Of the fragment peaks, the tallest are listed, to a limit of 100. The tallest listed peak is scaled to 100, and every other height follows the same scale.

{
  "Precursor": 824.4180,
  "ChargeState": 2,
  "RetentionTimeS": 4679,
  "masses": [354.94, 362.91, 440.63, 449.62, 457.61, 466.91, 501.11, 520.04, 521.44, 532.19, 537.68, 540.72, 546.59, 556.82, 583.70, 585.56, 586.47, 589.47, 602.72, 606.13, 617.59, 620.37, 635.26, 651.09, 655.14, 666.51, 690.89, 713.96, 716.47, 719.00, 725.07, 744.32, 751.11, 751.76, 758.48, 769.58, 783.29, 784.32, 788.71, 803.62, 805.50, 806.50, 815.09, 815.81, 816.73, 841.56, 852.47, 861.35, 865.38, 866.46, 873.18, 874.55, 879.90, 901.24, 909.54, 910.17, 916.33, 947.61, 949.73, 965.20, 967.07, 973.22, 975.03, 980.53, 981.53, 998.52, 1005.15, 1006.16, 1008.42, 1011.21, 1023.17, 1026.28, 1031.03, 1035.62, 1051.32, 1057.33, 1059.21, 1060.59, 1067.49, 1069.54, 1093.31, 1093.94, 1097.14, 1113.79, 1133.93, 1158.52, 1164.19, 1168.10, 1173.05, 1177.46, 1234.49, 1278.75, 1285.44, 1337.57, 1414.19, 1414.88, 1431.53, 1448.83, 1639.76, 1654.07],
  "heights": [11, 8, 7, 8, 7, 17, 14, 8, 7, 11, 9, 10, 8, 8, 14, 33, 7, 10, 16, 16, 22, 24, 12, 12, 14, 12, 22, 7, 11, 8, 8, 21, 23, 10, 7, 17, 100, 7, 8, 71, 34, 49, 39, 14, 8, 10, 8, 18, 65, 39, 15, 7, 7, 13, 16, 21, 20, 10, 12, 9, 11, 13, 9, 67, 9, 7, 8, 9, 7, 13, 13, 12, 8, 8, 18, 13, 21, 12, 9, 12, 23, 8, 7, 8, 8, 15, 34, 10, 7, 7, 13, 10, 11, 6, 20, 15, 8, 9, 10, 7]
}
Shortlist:
1) AQVANALDPEYLESK, 99%
Mods: none
Calculated mass: 1646.8152 Da
Precursor error: +3.8 ppm
Bonds covered: 7 of 14
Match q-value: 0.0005
Organism: Eubacterium maltosivorans
Observed mass: 1646.821 Da
Order not fixed by the main ion series: V3-N5, P9-L12, E13-K15
What each peak is: {"y3": 362.91, "y13²⁺": 725.07, "y6-NH3": 751.11, "b8": 783.29, "b8 13C": 784.32, "y14²⁺": 788.71, "precursor-H2O²⁺": 815.09, "y7": 865.38, "y7 13C": 866.46, "y8": 980.53, "y8 13C": 981.53, "y9": 1093.31, "y10": 1164.19, "b12": 1285.44, "y13-NH3": 1431.53, "y13": 1448.83}

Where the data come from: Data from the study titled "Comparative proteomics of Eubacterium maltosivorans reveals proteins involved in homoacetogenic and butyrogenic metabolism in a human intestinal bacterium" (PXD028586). Sample source (organism): Eubacterium maltosivorans. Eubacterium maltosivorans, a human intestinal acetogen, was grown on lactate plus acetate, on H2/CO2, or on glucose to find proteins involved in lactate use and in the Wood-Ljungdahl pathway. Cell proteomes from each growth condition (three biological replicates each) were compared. Cells harvested at late exponential phase; in-stage-tip preparation with DTT reduction, acrylamide alkylation, on-tip trypsin digestion on C18 membranes; nanoLC-MS/MS on an LTQ-Orbitrap XL. enzyme=trypsin. Fragmentation technique: CID. Expect fragment mass errors of up to 0.5 m/z.